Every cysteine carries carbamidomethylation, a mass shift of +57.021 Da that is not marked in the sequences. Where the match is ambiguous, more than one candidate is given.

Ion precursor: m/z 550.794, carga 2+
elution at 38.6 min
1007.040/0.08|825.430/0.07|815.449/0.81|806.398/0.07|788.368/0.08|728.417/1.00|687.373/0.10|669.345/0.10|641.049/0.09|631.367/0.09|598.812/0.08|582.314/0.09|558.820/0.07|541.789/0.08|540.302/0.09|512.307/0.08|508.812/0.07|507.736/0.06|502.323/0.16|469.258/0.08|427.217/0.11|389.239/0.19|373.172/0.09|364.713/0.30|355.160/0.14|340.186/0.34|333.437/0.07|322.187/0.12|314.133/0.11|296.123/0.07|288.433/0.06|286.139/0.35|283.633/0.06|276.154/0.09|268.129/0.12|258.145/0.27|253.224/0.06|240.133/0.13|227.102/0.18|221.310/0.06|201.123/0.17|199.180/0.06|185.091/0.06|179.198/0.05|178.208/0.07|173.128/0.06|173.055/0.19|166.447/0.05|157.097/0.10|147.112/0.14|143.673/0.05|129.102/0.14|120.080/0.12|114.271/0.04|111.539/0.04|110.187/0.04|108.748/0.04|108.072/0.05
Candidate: DGLSPEILEK
How sure: confident
Lower-ranked matches: nothing close
Modified residues: none
Chemical formula: C48H81N11O18
Calculated monoisotopic mass: 1099.5761 Da
Share of listed intensity explained: 71%
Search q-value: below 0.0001
From protein: tRNA (guanosine(18)-2'-O)-methyltransferase (trmH, A5F9W1)
Protein positions: 136-145
Protein's organism: Flavobacterium johnsoniae
Neutral mass: 1099.573 Da
Peaks accounted for: 728.417 = y6+, 815.449 = y7+, 286.139 = b3+, 340.186 = internal-PEI, 364.713 = y6++, 258.145 = a3+, 389.239 = y3+, 173.055 = b2+, 227.102 = internal-PE, 201.123 = internal-LS, 502.323 = y4+, 147.112 = y1+, 129.102 = y1-H2O+, 355.160 = b4-H2O+, 268.129 = b3-H2O+, 314.133 = internal-SPE, 427.217 = internal-LSPE, 157.097 = internal-SP-CO, 373.172 = b4+, 276.154 = y2+, 582.314 = internal-PEILE, 631.367 = y5+, 541.789 = parent-H2O++, 825.430 = b8+, 296.123 = internal-SPE-H2O, 173.128 = internal-LS-CO, 185.091 = internal-SP

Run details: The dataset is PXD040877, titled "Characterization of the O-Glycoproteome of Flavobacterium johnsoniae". The specimen is from Flavobacterium johnsoniae UW101. Conditions of this sample: strain: UW101; extract: SDS-PAGE gel bands, trypsin digest. The enzyme used for digestion was trypsin. Acquisition was done on Orbitrap Fusion Lumos.